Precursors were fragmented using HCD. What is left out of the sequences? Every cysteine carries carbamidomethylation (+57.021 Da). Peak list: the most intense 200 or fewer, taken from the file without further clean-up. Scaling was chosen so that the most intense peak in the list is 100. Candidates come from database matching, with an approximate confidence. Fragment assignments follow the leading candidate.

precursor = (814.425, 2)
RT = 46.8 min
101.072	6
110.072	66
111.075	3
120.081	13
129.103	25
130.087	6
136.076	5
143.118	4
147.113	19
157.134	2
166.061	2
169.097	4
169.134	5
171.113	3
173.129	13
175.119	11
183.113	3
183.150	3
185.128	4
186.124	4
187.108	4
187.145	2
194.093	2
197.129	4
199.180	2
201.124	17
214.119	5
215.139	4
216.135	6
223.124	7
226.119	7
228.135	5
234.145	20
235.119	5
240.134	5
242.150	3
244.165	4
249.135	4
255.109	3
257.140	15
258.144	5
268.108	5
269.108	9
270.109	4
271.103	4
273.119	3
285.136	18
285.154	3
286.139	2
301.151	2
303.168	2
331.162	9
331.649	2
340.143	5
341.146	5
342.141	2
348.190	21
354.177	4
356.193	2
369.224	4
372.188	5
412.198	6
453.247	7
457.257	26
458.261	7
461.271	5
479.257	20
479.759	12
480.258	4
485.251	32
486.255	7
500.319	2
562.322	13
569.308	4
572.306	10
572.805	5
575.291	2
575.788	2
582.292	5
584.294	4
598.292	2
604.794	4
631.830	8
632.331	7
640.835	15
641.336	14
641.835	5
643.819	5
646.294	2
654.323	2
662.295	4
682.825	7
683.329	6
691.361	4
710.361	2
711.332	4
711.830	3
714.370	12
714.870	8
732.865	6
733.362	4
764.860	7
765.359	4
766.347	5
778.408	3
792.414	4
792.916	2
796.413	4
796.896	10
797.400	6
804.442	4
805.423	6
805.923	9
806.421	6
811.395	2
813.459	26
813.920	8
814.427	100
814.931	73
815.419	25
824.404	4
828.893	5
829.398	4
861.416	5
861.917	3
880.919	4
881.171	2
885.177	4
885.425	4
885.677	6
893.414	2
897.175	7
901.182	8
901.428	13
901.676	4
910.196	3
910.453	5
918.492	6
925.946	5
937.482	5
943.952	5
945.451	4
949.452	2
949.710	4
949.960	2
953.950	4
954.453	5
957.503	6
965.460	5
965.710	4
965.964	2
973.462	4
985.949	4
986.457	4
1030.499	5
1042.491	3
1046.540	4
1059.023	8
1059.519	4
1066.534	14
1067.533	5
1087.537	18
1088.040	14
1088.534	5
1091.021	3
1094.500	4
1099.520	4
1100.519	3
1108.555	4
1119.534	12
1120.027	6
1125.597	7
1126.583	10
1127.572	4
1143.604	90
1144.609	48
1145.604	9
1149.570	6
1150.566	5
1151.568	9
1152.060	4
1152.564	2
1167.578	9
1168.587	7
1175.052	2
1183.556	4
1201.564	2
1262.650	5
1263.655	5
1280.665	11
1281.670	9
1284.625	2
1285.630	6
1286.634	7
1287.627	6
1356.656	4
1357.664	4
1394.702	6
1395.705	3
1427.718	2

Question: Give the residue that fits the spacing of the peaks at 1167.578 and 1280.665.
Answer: The step is 113.087; leucine or isoleucine (L/I) has residue mass 113.084 and matches it.

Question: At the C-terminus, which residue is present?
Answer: Lysine, K.

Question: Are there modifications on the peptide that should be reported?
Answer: None.

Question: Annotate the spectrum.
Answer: 147.113 (y_1 +K); 234.145 (y_2 +S); 461.271 (y_4 +LN); 562.322 (y_5 +T); 691.361 (y_6 +E); 804.442 (y_7 +L); 918.492 (y_8 +N); 1046.540 (y_9 +Q); 1143.604 (y_10 +P); 572.306 (y_10^2); 1427.718 (y_12 +FH); 714.370 (y_12^2); 201.124 (b_2 +TV); 348.190 (b_3 +F); 485.251 (b_4 +H); 710.361 (b_6 +PQ); 824.404 (b_7 +N); 937.482 (b_8 +L); 1066.534 (b_9 +E); 1167.578 (b_10 +T); 584.294 (b_10^2); 1280.665 (b_11 +L); 640.835 (b_11^2); 1394.702 (b_12 +N); 129.103 (y_1-18); 130.087 (y_1-17); 216.135 (y_2-18); 331.162 (y_3-17); 1125.597 (y_10-18); 1126.583 (y_10-17); 183.113 (b_2-18); 1149.570 (b_10-18); 575.291 (b_10-18^2); 575.788 (b_10-17^2); 1262.650 (b_11-18); 631.830 (b_11-18^2); 732.865 (b_13-17^2); 173.129 (a_2); 457.257 (a_4); 796.413 (a_7); 805.423 (precursor-18^2); 805.923 (precursor-17^2); 814.427 (precursor^2); 187.145 (internal TL-28); 197.129 (internal TL-18); 215.139 (internal TL); 226.119 (internal PQ); 228.135 (internal NL); 235.119 (internal HP); 257.140 (internal FH-28); 285.136 (internal FH); 356.193 (internal QNL); 453.247 (internal PQNL); 582.292 (internal PQNLE); 101.072 (imm(Q)); 110.072 (imm(H)); 120.081 (imm(F)); 111.075 (imm(H)+i); 258.144 (internal FH-28+i); 286.139 (internal FH+i); 458.261 (a_4+i); 486.255 (b_4+i); 572.805 (y_10^2+i); 632.331 (b_11-18^2+i); 641.336 (b_11^2+i); 641.835 (b_11^2+2i); 714.870 (y_12^2+i); 733.362 (b_13-17^2+i); 806.421 (precursor-17^2+i); 814.931 (precursor^2+i); 1067.533 (b_9+i); 1144.609 (y_10+i); 1145.604 (y_10+2i); 1150.566 (b_10-18+i); 1168.587 (b_10+i); 1263.655 (b_11-18+i); 1281.670 (b_11+i); 1395.705 (b_12+i)

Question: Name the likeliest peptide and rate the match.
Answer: TVFHPQNLETLNSK (0.99)

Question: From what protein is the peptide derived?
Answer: TBC1 domain family member 8B (TBC1D8B, Q0IIM8), residues 437 to 450.

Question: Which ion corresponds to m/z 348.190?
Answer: The ion b_3 accounts for m/z 348.190: the first 3 residues (TVF), charge 1+.

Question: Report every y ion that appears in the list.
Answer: y1, y2, y4, y5, y6, y7, y8, y9, y10 and y12.